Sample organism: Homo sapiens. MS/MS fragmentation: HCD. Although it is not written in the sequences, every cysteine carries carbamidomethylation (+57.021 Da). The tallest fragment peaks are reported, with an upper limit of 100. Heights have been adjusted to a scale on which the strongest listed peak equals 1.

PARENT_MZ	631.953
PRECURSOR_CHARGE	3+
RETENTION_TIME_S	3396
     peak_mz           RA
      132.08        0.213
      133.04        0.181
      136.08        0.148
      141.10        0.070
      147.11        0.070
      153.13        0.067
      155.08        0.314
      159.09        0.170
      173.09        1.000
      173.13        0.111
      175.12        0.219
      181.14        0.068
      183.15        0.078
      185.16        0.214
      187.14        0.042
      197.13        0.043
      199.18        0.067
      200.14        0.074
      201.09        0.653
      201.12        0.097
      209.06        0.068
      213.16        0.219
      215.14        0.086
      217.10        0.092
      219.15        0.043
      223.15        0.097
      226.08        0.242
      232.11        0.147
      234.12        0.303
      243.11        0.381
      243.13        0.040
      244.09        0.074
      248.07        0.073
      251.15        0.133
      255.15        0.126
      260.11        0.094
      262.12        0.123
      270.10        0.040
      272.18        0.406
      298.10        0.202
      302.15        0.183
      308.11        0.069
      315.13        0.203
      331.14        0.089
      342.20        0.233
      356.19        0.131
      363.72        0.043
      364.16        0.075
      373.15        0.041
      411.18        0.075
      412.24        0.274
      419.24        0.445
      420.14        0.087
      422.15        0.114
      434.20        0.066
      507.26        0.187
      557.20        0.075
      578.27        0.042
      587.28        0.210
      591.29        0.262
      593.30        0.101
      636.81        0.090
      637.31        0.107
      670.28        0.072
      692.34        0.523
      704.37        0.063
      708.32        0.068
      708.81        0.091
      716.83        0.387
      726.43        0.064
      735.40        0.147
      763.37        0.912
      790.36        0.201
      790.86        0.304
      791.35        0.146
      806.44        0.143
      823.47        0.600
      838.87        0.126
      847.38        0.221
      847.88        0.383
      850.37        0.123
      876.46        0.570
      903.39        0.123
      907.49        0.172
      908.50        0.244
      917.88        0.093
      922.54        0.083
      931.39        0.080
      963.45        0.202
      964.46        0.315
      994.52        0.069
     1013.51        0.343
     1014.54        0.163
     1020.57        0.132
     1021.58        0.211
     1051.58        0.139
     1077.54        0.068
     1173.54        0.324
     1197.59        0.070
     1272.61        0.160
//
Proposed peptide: AENFCVCHLATGDMLR, 0.99
Monoisotopic mass: 1892.8332 Da | Matched intensity: 48% | Bonds covered: 12 of 15 | Taxon: Homo sapiens
Assignments:
173.09  a2
763.37  y7
201.09  b2
876.46  y8
692.34  y6
419.24  y3
716.83  y12²⁺
847.88  y14²⁺ 13C
1013.51  y9
1173.54  y10
790.86  y13²⁺ 13C
591.29  y5
847.38  y14²⁺
175.12  y1
587.28  y10²⁺
315.13  b3
790.36  y13²⁺
507.26  y9²⁺
133.04  imm(C(cam))
1272.61  y11
838.87  y14-NH3²⁺
903.39  y15-NH3²⁺
422.15  int. NFC
637.31  y11²⁺ 13C
708.81  y12-NH3²⁺ 13C
636.81  y11²⁺
420.14  int. CVC
557.20  int. CVCH
411.18  int. CHL
708.32  y12-NH3²⁺
578.27  y10-H2O²⁺